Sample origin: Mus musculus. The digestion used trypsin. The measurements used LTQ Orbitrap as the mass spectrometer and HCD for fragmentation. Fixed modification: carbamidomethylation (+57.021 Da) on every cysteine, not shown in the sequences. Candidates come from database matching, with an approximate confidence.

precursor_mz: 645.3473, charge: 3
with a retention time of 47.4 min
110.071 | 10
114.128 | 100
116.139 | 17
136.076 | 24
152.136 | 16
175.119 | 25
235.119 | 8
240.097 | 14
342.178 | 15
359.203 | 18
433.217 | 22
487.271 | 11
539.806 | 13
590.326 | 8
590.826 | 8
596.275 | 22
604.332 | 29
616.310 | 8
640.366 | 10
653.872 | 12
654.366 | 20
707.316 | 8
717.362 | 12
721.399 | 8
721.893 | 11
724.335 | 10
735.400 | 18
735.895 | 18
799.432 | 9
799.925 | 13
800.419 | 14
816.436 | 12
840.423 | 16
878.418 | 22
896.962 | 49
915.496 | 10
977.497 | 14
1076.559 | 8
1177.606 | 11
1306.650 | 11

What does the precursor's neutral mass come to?
A neutral mass of 1933.020 Da follows from (m/z − 1.00728) × 3.

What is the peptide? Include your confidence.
{"[Dimethyl]-LLCGK[Dimethyl]ETVVTSTTEPSR": "90%"}

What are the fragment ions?
a1+ 114.128, y16++ 896.962, y1+ 175.119, y8+ 878.418, y3+ 359.203, y15++ 840.423, y3-NH3+ 342.178, y9+ 977.497, y11+ 1177.606, y12+ 1306.650, int LCGK[Dimethyl] 487.271, y10+ 1076.559

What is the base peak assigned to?
m/z: 114.128 | Ion: a1+ | Description: the first residue (L), charge 1+, minus CO

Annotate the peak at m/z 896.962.
The ion y16++ accounts for m/z 896.962: the last 16 residues (LCGKETVVTSTTEPSR), charge 2+.

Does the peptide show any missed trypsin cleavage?
Zero missed sites.

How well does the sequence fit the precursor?
The theoretical value, m/z 645.3470, yields a relative error of +0.5 ppm.